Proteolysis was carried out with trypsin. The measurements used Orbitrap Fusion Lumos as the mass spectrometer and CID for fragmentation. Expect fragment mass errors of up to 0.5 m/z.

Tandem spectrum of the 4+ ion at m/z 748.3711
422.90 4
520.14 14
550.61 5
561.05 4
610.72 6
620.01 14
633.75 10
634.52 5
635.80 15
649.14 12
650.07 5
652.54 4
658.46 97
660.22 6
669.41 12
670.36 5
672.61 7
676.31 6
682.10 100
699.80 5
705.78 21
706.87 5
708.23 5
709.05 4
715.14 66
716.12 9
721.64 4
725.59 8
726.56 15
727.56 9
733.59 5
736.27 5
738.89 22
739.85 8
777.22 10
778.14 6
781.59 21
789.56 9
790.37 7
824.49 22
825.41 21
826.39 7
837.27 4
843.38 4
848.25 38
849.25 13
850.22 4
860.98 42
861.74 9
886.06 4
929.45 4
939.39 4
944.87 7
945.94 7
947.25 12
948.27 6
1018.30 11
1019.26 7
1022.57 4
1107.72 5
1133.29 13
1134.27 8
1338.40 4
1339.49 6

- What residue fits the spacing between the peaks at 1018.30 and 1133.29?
  The residue matching the gap of 114.99 is aspartate (D), residue mass 115.03.

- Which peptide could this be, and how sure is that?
  (tmt)-C(cam)FEK(tmt)NEAIQAAHDAVAQEGQC(cam)R
Posterior probability: 99%

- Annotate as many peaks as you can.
  y(4) at 520.14, b(12)+++ at 620.01, b(6)++ at 633.75, y(11)++ at 635.80, y(5) at 649.14, y(5) iso1 at 650.07, b(13)+++ at 658.46, b(7)++ at 669.41, b(14)+++ at 682.10, b(15)+++ at 715.14, b(16)+++ at 738.89, y(6) at 777.22, y(6) iso1 at 778.14, b(17)+++ at 781.59, b(18)+++ at 824.49, y(7) at 848.25, y(7) iso1 at 849.25, b(11)++ at 860.98, y(8) at 947.25, y(8) iso1 at 948.27, y(9) at 1018.30, y(9) iso1 at 1019.26, b(14)++ at 1022.57, y(10) at 1133.29, y(10) iso1 at 1134.27

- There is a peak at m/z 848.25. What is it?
  The peak at m/z 848.25 belongs to y(7), i.e. the last 7 residues (AQEGQCR), charge 1+.

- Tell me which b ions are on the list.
  b6, b7, b11, b12, b13, b14, b15, b16, b17 and b18.

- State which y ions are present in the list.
  y4, y5, y6, y7, y8, y9, y10 and y11.